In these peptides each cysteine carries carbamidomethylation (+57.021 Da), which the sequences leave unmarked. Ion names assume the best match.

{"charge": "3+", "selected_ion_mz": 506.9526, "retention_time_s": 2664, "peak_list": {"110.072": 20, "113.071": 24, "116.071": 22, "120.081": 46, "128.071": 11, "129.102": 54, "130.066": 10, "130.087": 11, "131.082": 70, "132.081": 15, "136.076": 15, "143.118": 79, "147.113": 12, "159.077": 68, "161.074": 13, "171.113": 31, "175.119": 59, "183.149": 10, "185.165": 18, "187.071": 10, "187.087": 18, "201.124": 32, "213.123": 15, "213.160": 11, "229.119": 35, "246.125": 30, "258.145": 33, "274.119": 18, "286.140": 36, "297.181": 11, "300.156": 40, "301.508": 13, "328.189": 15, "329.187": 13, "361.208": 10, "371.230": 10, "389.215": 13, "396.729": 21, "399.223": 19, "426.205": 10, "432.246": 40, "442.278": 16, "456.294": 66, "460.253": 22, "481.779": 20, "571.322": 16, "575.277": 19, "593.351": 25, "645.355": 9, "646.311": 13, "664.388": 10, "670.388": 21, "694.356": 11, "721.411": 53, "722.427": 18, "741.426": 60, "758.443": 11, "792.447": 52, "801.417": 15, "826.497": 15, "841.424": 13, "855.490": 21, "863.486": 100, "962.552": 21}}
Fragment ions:
* 175.119 = y1 +R
* 456.294 = y4 +PAL
* 593.351 = y5 +H
* 297.181 = y5++
* 664.388 = y6 +A
* 721.411 = y7 +G
* 361.208 = y7++
* 792.447 = y8 +A
* 396.729 = y8++
* 863.486 = y9 +A
* 432.246 = y9++
* 962.552 = y10 +V
* 481.779 = y10++
* 159.077 = b2 +SA
* 258.145 = b3 +V
* 329.187 = b4 +A
* 426.205 = b5-H2O
* 131.082 = a2
* 143.118 = int AV-CO
* 171.113 = int AV
* 185.165 = int LV-CO
* 187.071 = int AD
* 201.124 = int DL-CO
* 213.160 = int LV
* 229.119 = int DL
* 286.140 = int VAD
* 300.156 = int ADL
* 328.189 = int DLV
* 399.223 = int VADL
* 110.072 = immonium H
Putative IDs:
* SAVADLVAAGAHPALR [confident, 99%]
Mods: none; Molecular formula: C66H111N21O20; Calculated mass: 1517.8314 Da; Precursor mass error: +3.0 ppm; Intensity explained: 62%; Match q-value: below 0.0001; From protein: Indole-3-glycerol phosphate synthase (trpC, A0ABY6I6V4); Species: Streptomyces peucetius; Residues the ladder does not order: S1-A2, D5-L6, P13-L15

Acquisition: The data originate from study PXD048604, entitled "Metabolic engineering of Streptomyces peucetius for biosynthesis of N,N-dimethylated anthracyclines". The sample originates from Streptomyces peucetius subsp. caesius. Proteins were digested with trypsin. Acquisition: HCD on Q Exactive HF.